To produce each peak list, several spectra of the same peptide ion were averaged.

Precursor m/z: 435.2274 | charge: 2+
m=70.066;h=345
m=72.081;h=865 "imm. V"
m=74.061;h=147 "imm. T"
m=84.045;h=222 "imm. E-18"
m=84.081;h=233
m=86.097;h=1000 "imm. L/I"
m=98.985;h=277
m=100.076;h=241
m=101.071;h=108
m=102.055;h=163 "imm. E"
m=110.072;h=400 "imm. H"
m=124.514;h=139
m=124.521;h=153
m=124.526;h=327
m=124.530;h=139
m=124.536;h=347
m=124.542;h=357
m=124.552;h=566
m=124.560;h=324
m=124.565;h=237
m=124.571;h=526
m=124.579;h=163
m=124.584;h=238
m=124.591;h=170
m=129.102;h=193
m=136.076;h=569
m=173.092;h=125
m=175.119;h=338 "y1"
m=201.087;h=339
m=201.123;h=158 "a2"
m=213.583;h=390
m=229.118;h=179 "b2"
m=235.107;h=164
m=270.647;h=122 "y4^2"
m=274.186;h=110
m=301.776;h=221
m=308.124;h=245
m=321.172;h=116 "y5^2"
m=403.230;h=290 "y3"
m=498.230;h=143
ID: LDTHVER
P(correct): 99%
PTMs: none
Theoretical neutral mass: 868.4403 Da
Intensity explained: 35%
Bond coverage: 4 of 6
Taxon: Escherichia coli
Order not shown by the fragments: L1-D2, V5-E6

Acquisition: Origin (species): Escherichia coli. Fragmentation was carried out by HCD.